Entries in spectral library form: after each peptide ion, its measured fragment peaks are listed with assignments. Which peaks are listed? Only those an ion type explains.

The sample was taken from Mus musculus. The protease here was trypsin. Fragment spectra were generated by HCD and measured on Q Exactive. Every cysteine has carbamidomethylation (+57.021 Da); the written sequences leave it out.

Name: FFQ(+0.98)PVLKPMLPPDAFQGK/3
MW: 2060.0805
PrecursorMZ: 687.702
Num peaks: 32
147.113 9 y1
169.134 17 internal PV-CO
187.109 3 y2-NH3
197.129 27 internal PV
201.107 3 internal PM-CO
204.135 6 y2
229.101 5 internal PM
242.187 21 internal LK
249.124 3 internal FQ(+0.98)-CO
267.150 100 a2
277.119 10 internal FQ(+0.98)
295.145 44 b2
310.213 20 internal PVL
342.185 9 internal PML
381.694 10 y7²⁺
424.187 10 b3
430.220 75 y8²⁺
438.309 14 internal PVLK
470.283 15 internal LKPM
550.298 13 y5
664.858 8 y12²⁺
733.389 7 b6
762.381 37 y7
819.459 27 y15²⁺
841.426 3 y8-H2O
859.434 73 y8
874.973 8 y16-H2O²⁺
883.979 8 y16²⁺
972.512 3 y9
1089.585 6 b9
1200.612 55 y11
1328.704 3 y12
Match confidence: 0.99